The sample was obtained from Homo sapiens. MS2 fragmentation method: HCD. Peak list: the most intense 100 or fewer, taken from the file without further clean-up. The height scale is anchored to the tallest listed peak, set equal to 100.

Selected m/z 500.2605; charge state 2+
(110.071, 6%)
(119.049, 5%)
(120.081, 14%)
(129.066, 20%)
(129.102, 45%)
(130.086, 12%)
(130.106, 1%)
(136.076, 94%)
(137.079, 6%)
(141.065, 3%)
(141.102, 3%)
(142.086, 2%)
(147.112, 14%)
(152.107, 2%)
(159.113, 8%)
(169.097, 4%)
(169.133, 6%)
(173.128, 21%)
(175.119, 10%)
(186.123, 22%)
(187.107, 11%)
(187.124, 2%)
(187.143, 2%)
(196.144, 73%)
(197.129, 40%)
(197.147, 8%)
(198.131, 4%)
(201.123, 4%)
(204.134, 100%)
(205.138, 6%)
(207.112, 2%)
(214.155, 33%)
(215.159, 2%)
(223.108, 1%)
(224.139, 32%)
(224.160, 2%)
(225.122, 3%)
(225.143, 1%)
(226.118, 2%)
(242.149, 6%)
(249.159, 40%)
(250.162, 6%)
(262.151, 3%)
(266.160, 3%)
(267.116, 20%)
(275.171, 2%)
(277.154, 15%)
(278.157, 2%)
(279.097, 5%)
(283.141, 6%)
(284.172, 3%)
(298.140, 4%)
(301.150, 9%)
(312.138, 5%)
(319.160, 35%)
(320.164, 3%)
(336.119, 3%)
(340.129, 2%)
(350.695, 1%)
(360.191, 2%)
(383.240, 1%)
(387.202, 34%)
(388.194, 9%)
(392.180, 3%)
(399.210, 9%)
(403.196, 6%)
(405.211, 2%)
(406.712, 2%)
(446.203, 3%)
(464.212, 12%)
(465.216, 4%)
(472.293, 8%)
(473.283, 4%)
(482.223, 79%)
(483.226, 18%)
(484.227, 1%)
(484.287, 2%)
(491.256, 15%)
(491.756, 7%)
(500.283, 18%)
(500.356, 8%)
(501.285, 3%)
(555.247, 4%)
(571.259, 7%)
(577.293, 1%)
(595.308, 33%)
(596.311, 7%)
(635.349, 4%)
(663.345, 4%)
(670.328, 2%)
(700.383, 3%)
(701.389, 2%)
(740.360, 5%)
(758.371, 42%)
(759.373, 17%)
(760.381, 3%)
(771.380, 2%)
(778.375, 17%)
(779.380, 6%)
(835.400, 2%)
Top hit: QIYIYDGK
Match probability: 0.99
PTMs: none; Monoisotopic mass: 998.5073 Da; Precursor mass error: -0.8 ppm; Residues the ladder does not order: Q1-I2
Assigned peaks: 129.102 [y1-H2O], 130.086 [y1-NH3], 130.106 [y1-H2O iso1], 136.076 [imm Y], 137.079 [imm Y iso1], 147.112 [y1], 186.123 [y2-H2O], 187.107 [y2-NH3], 187.124 [y2-H2O iso1], 204.134 [y2], 205.138 [y2 iso1], 214.155 [a2], 215.159 [a2 iso1], 224.139 [b2-H2O], 225.122 [b2-NH3], 225.143 [b2-H2O iso1], 242.149 [b2], 249.159 [internal IY-CO], 250.162 [internal IY-CO iso1], 277.154 [internal IY], 278.157 [internal IY iso1], 279.097 [internal YD], 301.150 [y3-H2O], 319.160 [y3], 320.164 [y3 iso1], 336.119 [internal YDG], 387.202 [b3-H2O], 392.180 [internal IYD], 405.211 [b3], 464.212 [y4-H2O], 465.216 [y4-H2O iso1], 482.223 [y4], 483.226 [y4 iso1], 484.227 [y4 iso2], 491.256 [precursor-H2O^2+], 491.756 [precursor-H2O^2+ iso1], 555.247 [internal YIYD], 577.293 [y5-H2O], 595.308 [y5], 596.311 [y5 iso1], 663.345 [b5-H2O], 740.360 [y6-H2O], 758.371 [y6], 759.373 [y6 iso1], 760.381 [y6 iso2], 778.375 [b6-H2O], 779.380 [b6-H2O iso1], 835.400 [b7-H2O]